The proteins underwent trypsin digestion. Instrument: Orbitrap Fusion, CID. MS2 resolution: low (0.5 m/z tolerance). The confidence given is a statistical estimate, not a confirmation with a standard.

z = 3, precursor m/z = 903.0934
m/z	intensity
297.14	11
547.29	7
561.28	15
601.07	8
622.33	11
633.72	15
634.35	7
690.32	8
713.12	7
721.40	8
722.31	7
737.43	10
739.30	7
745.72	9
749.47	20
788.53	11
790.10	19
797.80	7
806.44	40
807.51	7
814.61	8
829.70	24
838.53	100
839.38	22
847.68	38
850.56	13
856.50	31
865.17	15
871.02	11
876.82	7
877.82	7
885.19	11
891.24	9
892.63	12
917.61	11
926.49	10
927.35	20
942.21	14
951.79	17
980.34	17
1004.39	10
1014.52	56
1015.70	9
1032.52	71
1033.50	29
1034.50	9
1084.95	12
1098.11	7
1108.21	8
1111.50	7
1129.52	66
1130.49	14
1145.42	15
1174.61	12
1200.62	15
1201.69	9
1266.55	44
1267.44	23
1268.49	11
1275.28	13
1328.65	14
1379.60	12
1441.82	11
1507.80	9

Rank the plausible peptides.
{"(tmt)-MAESTGPEPAQLHDSASFTQMSR": "very strong"}

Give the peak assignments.
- 838.53: y15^2
- 1032.52: b8
- 1129.52: y10 or b9
- 1014.52: y9
- 1266.55: y11
- 806.44: b6
- 847.68: b14^2
- 856.50: y7
- 1033.50: b8 isotope
- 1267.44: y11 isotope
- 927.35: y8
- 749.47: b5
- 790.10: b13^2 or y14^2
- 951.79: y17^2
- 980.34: y18^2
- 633.72: y11^2
- 561.28: b3
- 1200.62: b10
- 1328.65: b11
- 1379.60: y12
- 1441.82: b12
- 622.33: y5
- 917.61: b16-18^2
- 926.49: b16^2
- 891.24: b15^2
- 1201.69: b10 isotope
- 1015.70: y9 isotope
- 1507.80: y13
- 690.32: y12^2
- 721.40: b12^2 or a5
- 807.51: b6 isotope

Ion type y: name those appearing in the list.
y5, y7, y8, y9, y11, y12, y13, y15, y17 and y18.